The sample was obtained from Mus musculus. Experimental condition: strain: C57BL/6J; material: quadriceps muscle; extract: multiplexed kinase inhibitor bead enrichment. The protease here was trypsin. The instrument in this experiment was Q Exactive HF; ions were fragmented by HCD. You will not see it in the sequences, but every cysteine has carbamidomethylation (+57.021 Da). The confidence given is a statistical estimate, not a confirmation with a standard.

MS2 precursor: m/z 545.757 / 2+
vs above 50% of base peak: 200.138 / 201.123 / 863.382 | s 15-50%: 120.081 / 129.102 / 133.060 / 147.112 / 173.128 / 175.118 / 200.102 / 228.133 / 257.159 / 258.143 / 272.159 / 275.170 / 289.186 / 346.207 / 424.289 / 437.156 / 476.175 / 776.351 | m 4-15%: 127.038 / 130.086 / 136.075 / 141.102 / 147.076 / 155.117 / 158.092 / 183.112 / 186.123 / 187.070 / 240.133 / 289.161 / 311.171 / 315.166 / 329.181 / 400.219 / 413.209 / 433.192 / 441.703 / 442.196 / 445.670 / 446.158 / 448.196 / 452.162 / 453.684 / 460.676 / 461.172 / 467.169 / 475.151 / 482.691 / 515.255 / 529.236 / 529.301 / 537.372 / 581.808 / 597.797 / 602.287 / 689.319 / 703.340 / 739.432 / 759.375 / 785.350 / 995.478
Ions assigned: {"175.12": "y1", "515.26": "y5", "602.29": "y6", "689.32": "y7", "776.35": "y8", "863.38": "y9", "228.13": "b2", "315.17": "b3", "158.09": "y1-NH3", "200.14": "a2"}
Possible sequences:
* NISSSSGAPDR | 0.99
Modifications: none
Formula: C42H71N15O19
Share of listed intensity explained: 28%
Bond coverage: 6 of 10
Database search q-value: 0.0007
Neutral mass: 1089.499 Da
Termini: one end was not made by the enzyme